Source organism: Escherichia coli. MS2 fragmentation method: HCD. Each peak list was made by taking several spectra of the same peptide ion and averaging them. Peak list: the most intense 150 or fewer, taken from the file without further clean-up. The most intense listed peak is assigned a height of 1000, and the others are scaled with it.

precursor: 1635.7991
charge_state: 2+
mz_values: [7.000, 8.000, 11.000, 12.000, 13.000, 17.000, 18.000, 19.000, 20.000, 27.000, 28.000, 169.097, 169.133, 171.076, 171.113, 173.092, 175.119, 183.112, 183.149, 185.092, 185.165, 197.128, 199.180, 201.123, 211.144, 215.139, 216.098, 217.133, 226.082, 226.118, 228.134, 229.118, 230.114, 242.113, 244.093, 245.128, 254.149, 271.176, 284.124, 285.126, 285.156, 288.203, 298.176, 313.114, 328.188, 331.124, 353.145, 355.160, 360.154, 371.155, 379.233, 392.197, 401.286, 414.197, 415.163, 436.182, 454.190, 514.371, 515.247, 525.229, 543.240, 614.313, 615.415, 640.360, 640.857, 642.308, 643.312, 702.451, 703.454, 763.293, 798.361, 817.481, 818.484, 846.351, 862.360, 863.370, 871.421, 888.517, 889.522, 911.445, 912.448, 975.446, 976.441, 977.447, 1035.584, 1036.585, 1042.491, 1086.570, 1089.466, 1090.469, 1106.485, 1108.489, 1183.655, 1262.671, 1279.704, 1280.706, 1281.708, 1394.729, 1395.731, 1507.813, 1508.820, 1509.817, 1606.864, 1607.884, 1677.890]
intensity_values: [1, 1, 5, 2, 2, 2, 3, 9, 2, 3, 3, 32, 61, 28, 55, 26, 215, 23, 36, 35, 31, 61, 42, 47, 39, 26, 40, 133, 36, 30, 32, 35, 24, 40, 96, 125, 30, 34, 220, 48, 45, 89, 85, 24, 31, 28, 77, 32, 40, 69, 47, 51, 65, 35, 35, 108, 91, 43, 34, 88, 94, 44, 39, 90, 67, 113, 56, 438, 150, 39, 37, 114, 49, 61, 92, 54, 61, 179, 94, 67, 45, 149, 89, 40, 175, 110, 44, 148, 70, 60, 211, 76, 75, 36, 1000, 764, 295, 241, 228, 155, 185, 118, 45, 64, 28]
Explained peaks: 175.119 y1 | 288.203 y2 | 401.286 y3 | 514.371 y4 | 615.415 y5 | 702.451 y6 | 817.481 y7 | 888.517 y8 | 1035.584 y9 | 1279.704 y11 | 1394.729 y12 | 1507.813 y13 | 171.113 b2 | 285.156 b3 | 414.197 b4 | 763.293 b7 | 862.360 b8 | 975.446 b9 | 271.176 y2-NH3 | 1262.671 y11-NH3 | 798.361 b8-CH4SO | 911.445 b9-CH4SO | 173.092 internal TA | 197.128 internal TL-H2O | 201.123 internal ID-CO | 215.139 internal TL | 216.098 internal NE-CO | 217.133 internal PF-CO | 226.082 internal NE-H2O | 228.134 internal IN | 229.118 internal ID | 244.093 internal NE | 245.128 internal PF | 284.124 internal PDA | 313.114 internal NES-H2O | 328.188 internal VID | 331.124 internal NES | 360.154 internal DPF | 371.155 internal PDAS | 392.197 internal PFF | 543.240 internal PDASTA | 285.126 internal PDA isotope | 703.454 y6 isotope | 818.484 y7 isotope | 863.370 b8 isotope | 889.522 y8 isotope | 912.448 b9-CH4SO isotope | 976.441 b9 isotope | 977.447 b9 2nd isotope | 1036.585 y9 isotope | 1280.706 y11 isotope | 1281.708 y11 2nd isotope | 1395.731 y12 isotope | 1508.820 y13 isotope | 1509.817 y13 2nd isotope
Call: GINESDM[+15.9949]VLM[+15.9949]PDASTAVIDPFFADSTLIIR
Confidence in the match: high
Competing matches: none
Mods: oxidation on M7 and oxidation on M10
Molecular formula: C143H228N34O49S2
Monoisotopic mass: 3269.5836 Da
Explained intensity: 74%
Backbone bonds with an ion: 18 of 29
From protein: Glutamine synthetase (glnA, P0A9C5)
Protein's organism: Escherichia coli
Stretches of unproven order: G1-I2, S5-M7, M10-V17, P20-F21